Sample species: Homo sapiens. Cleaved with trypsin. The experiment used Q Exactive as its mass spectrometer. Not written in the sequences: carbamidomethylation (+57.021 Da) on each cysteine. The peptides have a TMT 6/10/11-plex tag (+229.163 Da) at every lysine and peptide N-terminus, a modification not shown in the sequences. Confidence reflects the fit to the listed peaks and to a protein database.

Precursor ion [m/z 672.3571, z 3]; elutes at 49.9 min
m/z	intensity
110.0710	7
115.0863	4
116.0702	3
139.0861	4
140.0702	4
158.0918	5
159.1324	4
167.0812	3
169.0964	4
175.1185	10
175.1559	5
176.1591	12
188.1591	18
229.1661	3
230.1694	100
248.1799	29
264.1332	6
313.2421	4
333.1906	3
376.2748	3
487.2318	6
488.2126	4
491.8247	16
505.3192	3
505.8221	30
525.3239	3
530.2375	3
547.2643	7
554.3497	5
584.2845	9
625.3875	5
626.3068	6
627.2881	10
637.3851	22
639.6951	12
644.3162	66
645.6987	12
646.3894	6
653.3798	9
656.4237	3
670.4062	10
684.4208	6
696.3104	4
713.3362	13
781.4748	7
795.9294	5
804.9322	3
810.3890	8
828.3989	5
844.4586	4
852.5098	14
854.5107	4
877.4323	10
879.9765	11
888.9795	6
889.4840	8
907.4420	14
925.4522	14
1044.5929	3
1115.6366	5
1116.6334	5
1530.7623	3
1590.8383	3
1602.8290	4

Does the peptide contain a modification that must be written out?
Yes. To be listed: phosphorylation on S8.

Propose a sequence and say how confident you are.
#1 PPTQKPPS(+79.97)PPMSGR (0.99)

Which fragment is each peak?
y1 175.1185
y5 547.2643
y6 644.3162
b3 525.3239
b4 653.3798
b5^2 505.8221
b6^2 554.3497
y1-17 158.0918
y5-17 530.2375
y6-18 626.3068
y6-17 627.2881
y7-98 713.3362
y8-98 810.3890
y9-98 907.4420
y13-98^2 795.9294
b8-98^2 637.3851
a4 625.3875
precursor-98^3 639.6951
int PTQK 684.4208
int PTQKP 781.4748
whole tag 230.1694

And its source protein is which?
Abl interactor 1 (ABI1, Q8IZP0), residues 176 to 189.